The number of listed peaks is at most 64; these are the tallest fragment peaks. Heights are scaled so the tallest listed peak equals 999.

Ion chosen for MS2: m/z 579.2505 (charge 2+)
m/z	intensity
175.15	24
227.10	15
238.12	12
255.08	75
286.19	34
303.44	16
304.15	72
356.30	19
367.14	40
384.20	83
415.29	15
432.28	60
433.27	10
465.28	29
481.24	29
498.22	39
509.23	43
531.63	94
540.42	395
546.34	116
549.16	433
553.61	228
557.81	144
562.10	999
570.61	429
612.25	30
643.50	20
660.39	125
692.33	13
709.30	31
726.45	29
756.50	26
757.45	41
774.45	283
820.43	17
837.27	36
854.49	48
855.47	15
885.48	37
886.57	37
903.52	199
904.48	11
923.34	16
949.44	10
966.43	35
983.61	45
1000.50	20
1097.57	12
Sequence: [Delta:H(2)C(2)]-NNENNNQER
Reliability: fair
Other possibilities: -
Precursor neutral mass: 1156.486 Da
Ions assigned: 175.15 -> y1 | 238.12 -> b2-NH3 | 255.08 -> b2 | 286.19 -> y2-H2O | 304.15 -> y2 | 367.14 -> b3-NH3 | 384.20 -> b3 | 432.28 -> y3 | 433.27 -> y3 iso1 | 481.24 -> b4-NH3 | 498.22 -> b4 | 509.23 -> y8++ | 546.34 -> y4 | 570.61 -> prec-H2O++ | 612.25 -> b5 | 660.39 -> y5 | 709.30 -> b6-NH3 | 726.45 -> b6 | 756.50 -> y6-H2O | 757.45 -> y6-NH3 | 774.45 -> y6 | 837.27 -> b7-NH3 | 854.49 -> b7 | 855.47 -> b7 iso1 | 885.48 -> y7-H2O | 903.52 -> y7 | 904.48 -> y7 iso1 | 966.43 -> b8-NH3 | 983.61 -> b8 | 1000.50 -> y8-NH3

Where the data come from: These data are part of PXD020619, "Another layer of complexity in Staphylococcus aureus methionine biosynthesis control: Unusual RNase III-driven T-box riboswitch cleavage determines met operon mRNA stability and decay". This sample is of Staphylococcus aureus subsp. aureus str. Newman origin. Sample conditions: strain: Newman; material: cells; medium: chemically defined medium without methionine; treatment: methionine addition after methionine deprivation; dose: 10 mM methionine. Digestion was done with trypsin. Fragment m/z values are accurate only to about 0.5.